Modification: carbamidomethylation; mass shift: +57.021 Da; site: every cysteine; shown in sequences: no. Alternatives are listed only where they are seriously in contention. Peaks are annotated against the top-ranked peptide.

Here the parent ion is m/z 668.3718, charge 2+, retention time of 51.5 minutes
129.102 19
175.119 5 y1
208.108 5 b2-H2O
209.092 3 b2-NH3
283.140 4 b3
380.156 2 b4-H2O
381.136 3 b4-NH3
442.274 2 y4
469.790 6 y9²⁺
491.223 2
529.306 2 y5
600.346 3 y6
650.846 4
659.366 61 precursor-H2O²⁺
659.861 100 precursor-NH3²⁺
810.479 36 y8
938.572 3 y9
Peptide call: QPGDKPLASPAVR
ID confidence: 99%
Not ruled out: none
PTMs: none
Error: -1.2 ppm
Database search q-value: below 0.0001
Precursor neutral mass: 1334.729 Da

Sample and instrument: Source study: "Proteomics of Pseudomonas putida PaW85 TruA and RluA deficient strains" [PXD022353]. Sample organism: Pseudomonas putida KT2440. Sample details: strain: PaW85 (KT2440 isogenic); material: whole cells; genotype: rluA deletion; medium: M9 glucose + casamino acids; time: mid-log phase. Proteins were subjected to digestion with trypsin. Data acquired on LTQ Orbitrap XL.